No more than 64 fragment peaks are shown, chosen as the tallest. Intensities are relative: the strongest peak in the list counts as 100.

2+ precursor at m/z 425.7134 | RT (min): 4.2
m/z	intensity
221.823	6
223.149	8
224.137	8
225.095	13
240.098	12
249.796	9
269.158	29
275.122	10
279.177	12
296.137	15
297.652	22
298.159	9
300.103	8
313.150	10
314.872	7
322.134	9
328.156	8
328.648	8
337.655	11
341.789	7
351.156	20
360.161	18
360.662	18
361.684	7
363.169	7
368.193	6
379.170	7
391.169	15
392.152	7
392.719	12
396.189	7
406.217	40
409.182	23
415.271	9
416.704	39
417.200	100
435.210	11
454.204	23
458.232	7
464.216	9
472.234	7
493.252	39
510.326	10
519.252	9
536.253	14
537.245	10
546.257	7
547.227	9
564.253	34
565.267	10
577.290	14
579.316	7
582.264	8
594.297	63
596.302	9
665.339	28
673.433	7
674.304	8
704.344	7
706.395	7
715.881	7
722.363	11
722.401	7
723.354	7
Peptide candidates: {"QGATSHHL": "almost certain, 99%"}
Mods: none
Precursor mass error: +3.4 ppm
Explained intensity: 50%
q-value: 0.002
From protein: Bifunctional glutamate/proline--tRNA ligase (Eprs1, Q8CGC7)
Location: 1237-1244
Stretches of unproven order: none
Fragment assignments:
240.098,b3-NH3
269.158,y2
297.652,y5 2+
351.156,b7-H2O 2+
360.161,b7 2+
361.684,y7 2+
406.217,y3
416.704,prec-H2O 2+
417.200,prec-NH3 2+
493.252,y4
564.253,b6-H2O
582.264,b6
594.297,y5
665.339,y6
704.344,y7-H2O
722.363,y7

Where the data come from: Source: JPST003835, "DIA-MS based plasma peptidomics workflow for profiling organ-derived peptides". Sample origin: Mus musculus. Protease treatment was omitted before the peptides were measured. Measured on timsTOF HT.